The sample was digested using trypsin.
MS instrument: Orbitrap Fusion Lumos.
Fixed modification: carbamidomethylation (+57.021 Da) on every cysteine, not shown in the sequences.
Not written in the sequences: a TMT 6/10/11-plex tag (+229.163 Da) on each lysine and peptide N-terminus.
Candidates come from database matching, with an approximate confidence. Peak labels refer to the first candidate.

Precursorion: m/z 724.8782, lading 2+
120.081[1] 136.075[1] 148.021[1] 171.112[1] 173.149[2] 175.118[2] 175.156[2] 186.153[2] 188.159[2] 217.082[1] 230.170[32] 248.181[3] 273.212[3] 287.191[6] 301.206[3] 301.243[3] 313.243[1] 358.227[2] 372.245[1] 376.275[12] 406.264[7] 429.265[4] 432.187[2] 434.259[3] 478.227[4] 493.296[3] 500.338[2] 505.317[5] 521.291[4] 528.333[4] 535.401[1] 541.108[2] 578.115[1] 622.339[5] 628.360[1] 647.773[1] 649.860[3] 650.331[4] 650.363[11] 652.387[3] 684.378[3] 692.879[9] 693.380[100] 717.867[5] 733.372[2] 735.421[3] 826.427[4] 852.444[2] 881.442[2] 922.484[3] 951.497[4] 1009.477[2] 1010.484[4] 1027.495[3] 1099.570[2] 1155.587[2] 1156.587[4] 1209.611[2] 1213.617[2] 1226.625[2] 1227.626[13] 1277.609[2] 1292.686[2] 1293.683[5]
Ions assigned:
m/z 376.275: y1
m/z 505.317: y2
m/z 652.387: y3
m/z 287.191: b1
m/z 434.259: b2
m/z 521.291: b3
m/z 650.331: b4
m/z 735.421: y4-CH4SO
m/z 951.497: y6-CH4SO
m/z 733.372: b5-CH4SO
m/z 1009.477: b7-CH4SO
m/z 406.264: a2
m/z 493.296: a3
m/z 622.339: a4
m/z 692.879: precursor-CH4SO²⁺
m/z 120.081: immonium F
m/z 230.170: intact tag
Top hit: GFSEM[Oxidation]FEK (90%)
Mods: oxidation on M5
Elemental formula: C60[13C]8H103N11[15N]2O19S
Precursor error: -0.3 ppm
Matched intensity: 31%
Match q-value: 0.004
Precursor neutral mass: 1447.742 Da